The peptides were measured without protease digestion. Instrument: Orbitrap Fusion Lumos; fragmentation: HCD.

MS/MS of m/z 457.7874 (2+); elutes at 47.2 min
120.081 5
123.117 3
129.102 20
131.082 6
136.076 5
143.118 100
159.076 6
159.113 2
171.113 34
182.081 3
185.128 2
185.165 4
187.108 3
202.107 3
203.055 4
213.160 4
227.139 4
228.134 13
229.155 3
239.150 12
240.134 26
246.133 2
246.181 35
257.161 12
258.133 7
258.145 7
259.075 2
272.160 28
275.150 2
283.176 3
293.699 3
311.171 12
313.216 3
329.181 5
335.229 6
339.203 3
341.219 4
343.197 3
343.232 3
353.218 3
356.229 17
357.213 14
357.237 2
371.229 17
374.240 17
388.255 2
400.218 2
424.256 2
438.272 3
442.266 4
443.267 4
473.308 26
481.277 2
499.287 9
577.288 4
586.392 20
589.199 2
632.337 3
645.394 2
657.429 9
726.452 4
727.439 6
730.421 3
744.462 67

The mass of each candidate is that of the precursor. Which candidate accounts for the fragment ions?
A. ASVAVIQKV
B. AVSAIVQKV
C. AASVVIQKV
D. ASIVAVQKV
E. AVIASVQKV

B, that is, AVSAIVQKV.

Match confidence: secure, 99%
Matched peaks:
y2 246.181
y3 374.240
y4 473.308
y5 586.392
y5++ 293.699
y6 657.429
y7 744.462
b2 171.113
b3 258.145
b4 329.181
b5 442.266
y2-NH3 229.155
y3-H2O 356.229
y3-NH3 357.213
y7-H2O 726.452
y7-NH3 727.439
b3-H2O 240.134
b4-H2O 311.171
b5-H2O 424.256
a2 143.118
SA-CO internal 131.082
SA internal 159.076
VS-CO internal 159.113
AI internal 185.128
IV-CO internal 185.165
VS internal 187.108
IV internal 213.160
VQ internal 228.134
QK internal 257.161
SAI internal 272.160
IVQ internal 341.219
VSAI internal 371.229